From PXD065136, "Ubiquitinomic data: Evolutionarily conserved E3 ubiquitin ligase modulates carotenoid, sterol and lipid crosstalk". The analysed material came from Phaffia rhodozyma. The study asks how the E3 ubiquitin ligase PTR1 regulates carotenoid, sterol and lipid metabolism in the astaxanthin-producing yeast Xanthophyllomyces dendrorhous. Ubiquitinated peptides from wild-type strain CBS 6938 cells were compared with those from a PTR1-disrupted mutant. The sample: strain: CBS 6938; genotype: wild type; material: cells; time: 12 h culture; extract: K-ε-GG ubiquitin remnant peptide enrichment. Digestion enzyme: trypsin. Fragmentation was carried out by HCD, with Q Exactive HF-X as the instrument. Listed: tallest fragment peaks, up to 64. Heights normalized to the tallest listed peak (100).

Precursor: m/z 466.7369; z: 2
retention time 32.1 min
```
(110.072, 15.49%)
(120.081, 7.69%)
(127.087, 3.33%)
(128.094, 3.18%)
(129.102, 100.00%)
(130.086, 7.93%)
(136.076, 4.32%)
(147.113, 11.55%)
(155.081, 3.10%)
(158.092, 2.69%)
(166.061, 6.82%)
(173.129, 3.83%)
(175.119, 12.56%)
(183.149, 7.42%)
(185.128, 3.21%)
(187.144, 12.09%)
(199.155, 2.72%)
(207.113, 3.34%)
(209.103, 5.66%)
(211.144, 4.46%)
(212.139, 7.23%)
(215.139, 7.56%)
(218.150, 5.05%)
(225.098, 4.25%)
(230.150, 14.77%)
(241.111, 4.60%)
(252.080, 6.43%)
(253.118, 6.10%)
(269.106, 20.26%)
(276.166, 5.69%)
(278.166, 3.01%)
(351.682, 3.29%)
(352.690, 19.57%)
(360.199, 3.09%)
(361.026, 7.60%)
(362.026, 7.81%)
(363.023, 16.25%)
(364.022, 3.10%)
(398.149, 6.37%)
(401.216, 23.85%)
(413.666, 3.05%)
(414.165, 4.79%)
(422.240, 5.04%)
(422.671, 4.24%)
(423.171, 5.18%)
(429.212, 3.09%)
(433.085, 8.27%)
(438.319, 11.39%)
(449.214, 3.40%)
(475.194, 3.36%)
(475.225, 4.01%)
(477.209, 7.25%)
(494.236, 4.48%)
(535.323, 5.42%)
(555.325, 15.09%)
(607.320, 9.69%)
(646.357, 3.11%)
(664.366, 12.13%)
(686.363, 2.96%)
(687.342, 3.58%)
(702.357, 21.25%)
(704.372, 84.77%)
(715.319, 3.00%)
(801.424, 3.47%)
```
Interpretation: MHEIGFAK (confident)
Calculated monoisotopic mass: 931.4586 Da
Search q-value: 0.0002
From protein: Splicing factor U2AF, large subunit (RRM superfamily) (A0A0F7SQM8)
Protein positions: 290-297
Observed mass: 931.459 Da
Identified fragments:
- y1-H2O, 129.102
- y7²⁺, 401.216
- b2, 269.106
- imm(H), 110.072
- y6, 664.366
- y1, 147.113
- y1-NH3, 130.086
- imm(F), 120.081
- b3, 398.149
- y5, 535.323
- y2, 218.150
- y4, 422.240
- a2, 241.111
- y7, 801.424
- y6-H2O, 646.357
- b6, 715.319